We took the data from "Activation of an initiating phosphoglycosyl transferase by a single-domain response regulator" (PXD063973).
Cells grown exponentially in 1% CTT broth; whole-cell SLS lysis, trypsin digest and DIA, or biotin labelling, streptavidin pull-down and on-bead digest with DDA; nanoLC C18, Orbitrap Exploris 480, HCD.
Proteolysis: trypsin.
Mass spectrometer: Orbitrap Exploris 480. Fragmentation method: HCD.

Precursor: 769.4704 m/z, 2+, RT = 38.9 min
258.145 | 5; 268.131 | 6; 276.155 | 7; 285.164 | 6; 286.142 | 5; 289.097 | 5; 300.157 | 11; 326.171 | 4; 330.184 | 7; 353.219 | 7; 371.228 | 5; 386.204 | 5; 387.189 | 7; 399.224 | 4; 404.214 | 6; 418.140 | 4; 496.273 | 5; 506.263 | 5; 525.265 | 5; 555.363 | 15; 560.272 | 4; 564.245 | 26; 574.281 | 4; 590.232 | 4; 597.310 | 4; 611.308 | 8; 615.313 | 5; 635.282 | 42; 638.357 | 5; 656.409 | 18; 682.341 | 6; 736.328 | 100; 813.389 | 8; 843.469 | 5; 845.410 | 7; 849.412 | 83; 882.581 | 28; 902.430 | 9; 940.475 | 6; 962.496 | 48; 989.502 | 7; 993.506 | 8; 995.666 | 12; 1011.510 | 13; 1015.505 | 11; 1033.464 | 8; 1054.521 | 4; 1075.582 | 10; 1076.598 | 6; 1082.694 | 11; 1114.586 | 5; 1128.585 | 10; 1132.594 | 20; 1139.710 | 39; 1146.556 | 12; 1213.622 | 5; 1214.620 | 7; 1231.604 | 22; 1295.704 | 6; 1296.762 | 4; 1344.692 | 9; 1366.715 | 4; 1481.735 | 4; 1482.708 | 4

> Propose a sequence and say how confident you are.
ELGVGSLILTPLVAR
Estimated confidence: high

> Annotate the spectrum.
b3 = 300.16; a4 = 371.23; b4 = 399.22; b6-H2O = 525.27; y5 = 555.36; b7-H2O = 638.36; y6 = 656.41; y8 = 882.58; y9 = 995.67; y10 = 1082.69; y11 = 1139.71

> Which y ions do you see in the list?
y5, y6, y8, y9, y10 and y11.

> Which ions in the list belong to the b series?
b3 and b4.